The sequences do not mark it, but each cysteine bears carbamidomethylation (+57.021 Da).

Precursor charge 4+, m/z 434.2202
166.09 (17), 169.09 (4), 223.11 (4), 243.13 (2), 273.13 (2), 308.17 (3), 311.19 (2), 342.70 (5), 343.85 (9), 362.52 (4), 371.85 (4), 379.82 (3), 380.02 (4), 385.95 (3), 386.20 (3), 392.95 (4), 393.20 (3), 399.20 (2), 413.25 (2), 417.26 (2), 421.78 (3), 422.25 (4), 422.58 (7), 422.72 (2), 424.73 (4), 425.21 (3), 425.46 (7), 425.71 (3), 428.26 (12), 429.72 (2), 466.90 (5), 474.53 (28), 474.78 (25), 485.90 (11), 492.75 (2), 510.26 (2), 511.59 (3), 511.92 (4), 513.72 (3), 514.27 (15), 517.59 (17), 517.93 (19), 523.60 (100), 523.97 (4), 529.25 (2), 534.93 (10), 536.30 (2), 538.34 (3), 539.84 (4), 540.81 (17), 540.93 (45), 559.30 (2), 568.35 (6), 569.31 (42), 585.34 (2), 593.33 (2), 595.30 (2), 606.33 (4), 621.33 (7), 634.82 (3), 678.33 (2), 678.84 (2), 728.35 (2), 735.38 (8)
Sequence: LGHASFKDQEGRELF
Estimated confidence: near certain
Alternatives: none
Matched intensity: 38%
Bonds covered: 8 of 14
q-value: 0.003
Precursor neutral mass: 1732.852 Da
Ion assignments: y1 (166.09); b3 (308.17); b10+++ (371.85); parent-H2O++++ (429.72); b13+++ (485.90); b9++ (492.75); b14+++ (523.60); y14+++ (540.93); b6-H2O (595.30); y5 (621.33); y10++ (634.82); y11++ (678.33); y11++ 13C (678.84); b13++ (728.35)

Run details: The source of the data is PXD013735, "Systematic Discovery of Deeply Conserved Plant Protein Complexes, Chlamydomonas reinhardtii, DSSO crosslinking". The material is from Chlamydomonas reinhardtii. Co-fractionation and crosslinking mass spectrometry to discover conserved protein complexes in Chlamydomonas reinhardtii. A native cell extract was separated by size exclusion chromatography. Each fraction was crosslinked with DSSO and digested with trypsin or chymotrypsin, and each digest was run twice. Experimental condition: run type: fraction series; strain: UTEX 90; material: whole-cell native extract; treatment: DSSO crosslinking (0.5 mM, 1 hour); extract: size exclusion chromatography fraction of native extract; fraction: SEC fraction 19. For digestion, chymotrypsin was used. Fragment spectra were generated by CID and measured on Orbitrap Fusion Lumos.